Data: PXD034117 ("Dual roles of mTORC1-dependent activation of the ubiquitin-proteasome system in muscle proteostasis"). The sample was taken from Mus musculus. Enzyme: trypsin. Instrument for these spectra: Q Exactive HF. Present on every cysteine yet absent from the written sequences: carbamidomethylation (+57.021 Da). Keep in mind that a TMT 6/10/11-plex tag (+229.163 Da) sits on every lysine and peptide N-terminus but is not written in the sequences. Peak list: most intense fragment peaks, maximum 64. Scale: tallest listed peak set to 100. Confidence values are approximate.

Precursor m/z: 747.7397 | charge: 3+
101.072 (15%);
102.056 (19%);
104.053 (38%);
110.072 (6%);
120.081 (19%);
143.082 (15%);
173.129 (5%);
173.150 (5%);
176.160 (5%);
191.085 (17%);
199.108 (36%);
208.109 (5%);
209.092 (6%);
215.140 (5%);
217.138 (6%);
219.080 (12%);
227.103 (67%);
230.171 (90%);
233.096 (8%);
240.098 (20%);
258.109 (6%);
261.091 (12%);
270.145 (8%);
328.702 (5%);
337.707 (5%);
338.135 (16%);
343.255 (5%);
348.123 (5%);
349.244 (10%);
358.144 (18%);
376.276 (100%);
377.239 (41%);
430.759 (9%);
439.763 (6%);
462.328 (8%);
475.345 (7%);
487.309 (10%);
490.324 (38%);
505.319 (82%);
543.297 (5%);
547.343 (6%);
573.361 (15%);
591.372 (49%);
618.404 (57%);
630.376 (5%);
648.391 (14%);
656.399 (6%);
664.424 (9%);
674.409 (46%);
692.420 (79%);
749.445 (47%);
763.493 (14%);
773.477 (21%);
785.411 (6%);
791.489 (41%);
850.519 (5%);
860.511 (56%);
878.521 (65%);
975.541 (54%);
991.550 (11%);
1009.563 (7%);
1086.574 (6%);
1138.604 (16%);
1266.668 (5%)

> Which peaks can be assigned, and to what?
376.276 y1 +K
505.319 y2 +E
618.404 y3 +L
749.445 y4 +M
975.541 y6 +PE
377.239 b1 +F
490.324 b2 +L
591.372 b3 +T
692.420 b4 +T
791.489 b5 +V
878.521 b6 +S
1009.563 b7 +M
1138.604 b8 +E
1266.668 b9 +Q
487.309 y2-H2O
1086.574 y7-NH3
543.297 y7-H2O^2
573.361 b3-H2O
674.409 b4-H2O
773.477 b5-H2O
860.511 b6-H2O
991.550 b7-H2O
349.244 a1
462.328 a2
664.424 a4
763.493 a5
191.085 int SM-CO
199.108 int PE-CO
209.092 int PE-H2O
215.140 int LT
219.080 int SM
227.103 int PE
233.096 int ME-CO
240.098 int EQ-H2O
258.109 int EQ
261.091 int ME
348.123 int SME
358.144 int PEM
101.072 immonium Q
102.056 immonium E
104.053 immonium M
120.081 immonium F
230.171 tag ion

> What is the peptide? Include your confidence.
FLTTVSMEQPEMLEK
Confidence in the match: 0.99
Alternative assignments: none close

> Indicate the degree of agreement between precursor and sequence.
Compared with the calculated m/z (747.7352), the error amounts to +6.0 ppm.

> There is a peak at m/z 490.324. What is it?
Ion b2 is the peak at m/z 490.324: the first 2 residues (FL), charge 1+.